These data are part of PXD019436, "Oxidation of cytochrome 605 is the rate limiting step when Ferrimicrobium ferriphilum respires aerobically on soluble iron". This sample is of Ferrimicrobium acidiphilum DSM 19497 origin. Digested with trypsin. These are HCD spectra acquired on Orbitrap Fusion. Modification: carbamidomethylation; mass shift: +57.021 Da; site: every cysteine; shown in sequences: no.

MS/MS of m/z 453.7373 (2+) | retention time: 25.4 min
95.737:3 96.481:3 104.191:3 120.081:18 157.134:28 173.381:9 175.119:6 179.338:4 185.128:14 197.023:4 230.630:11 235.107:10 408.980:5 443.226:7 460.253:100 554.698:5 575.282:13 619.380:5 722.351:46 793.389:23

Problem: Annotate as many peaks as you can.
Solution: 175.119 (y1); 460.253 (y4); 230.630 (y4(2+)); 575.282 (y5); 722.351 (y6); 793.389 (y7); 185.128 (b2); 443.226 (y4-17); 157.134 (a2); 120.081 (Imm-F)

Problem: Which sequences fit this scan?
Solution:
- LAFDPTSR (confidence 0.99)

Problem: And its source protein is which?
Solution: ABC-2 family transporter protein (FEAC_12820, A0A0D8FXF6), residues 65 to 72.

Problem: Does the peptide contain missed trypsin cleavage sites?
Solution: The peptide contains none.

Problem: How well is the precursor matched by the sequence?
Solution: The theoretical m/z is 453.7376, which gives an error of -0.7 ppm.

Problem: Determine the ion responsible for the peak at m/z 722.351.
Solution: m/z 722.351 represents y6, namely the last 6 residues (FDPTSR), charge 1+.